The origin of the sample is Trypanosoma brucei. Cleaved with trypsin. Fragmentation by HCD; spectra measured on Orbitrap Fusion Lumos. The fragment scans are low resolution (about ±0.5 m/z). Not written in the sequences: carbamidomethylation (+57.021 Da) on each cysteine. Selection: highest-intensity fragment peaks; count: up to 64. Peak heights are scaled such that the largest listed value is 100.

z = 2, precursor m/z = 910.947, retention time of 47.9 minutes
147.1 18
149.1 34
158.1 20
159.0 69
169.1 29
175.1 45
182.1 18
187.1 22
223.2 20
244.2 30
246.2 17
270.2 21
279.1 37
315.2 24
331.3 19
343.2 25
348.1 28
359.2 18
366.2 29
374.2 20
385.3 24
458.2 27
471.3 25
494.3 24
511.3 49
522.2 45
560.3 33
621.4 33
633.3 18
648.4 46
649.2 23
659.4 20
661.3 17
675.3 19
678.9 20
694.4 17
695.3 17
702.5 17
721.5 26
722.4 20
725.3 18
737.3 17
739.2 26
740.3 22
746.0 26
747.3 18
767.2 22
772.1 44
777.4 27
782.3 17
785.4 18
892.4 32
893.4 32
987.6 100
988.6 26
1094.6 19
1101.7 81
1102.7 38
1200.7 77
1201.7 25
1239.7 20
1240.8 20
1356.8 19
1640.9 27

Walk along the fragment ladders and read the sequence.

The uncharged mass of the precursor at m/z 910.947 (2+) is 1819.879 Da.

Reading from the C-terminal end, the y series starts at water plus a proton (19.018):
y1 175.1: +156.1 = R
y3 374.2: +199.1 = a gap (could be A + K/Q, in either order)
y4 511.3: +137.1 = H
y5 648.4: +137.1 = H
y6 777.4: +129.0 = E
y8 987.6: +210.2 = a gap (could be L/I + P, in either order)
y9 1101.7: +114.1 = N
y10 1200.7: +99.0 = V
y? 1356.8: +156.1 = a gap (could be R, or G + V, in either order)
The gap from the last y ion to the whole peptide (MH+) is 464.1, which corresponds to a stretch that the mass alone does not identify

b ladder, starting at 1.007 for a proton, read from the N-terminus:
b2 279.1: +278.1 = a gap (could be D + Y, or F + M, or M + M(+15.99), in either order)
b4 522.2: +243.1 = a gap (could be D + K/Q, or E + N, or G + W, or R + S, in either order)
b5 621.4: +99.2 = V

Given the precursor mass, the b ion at 279.1 and the y ion at 1356.8 break bonds that are 186.0 apart: W
Given the precursor mass, the b ion at 522.2 and the y ion at 1356.8 break bonds that are 57.1 apart: G

These steps get as far as <gap 278.1>WGVVN<gap 210.2>EHH<gap 199.1>R, leaving the gaps open.

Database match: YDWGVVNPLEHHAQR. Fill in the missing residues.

278.1: YD, 278.090 by calculation
210.2: PL, 210.137 by calculation
199.1: AQ, 199.096 by calculation
Calculated mass 1819.875 Da; observed 1819.879 Da.

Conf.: 0.99
Marked peaks: y1-NH3 = 158.1, immonium W = 159.0, y1 = 175.1, b2 = 279.1, y3 = 374.2, a4 or y4-NH3 = 494.3, y4 = 511.3, b4 = 522.2, b5 = 621.4, y5 = 648.4, y5 isotope = 649.2, y12++ = 678.9, b6-H2O = 702.5, y13++ = 772.1, y6 = 777.4, y8 = 987.6, y8 isotope = 988.6, y9 = 1101.7, y9 isotope = 1102.7, y10 = 1200.7, y10 isotope = 1201.7, y12 = 1356.8, y14-NH3 = 1640.9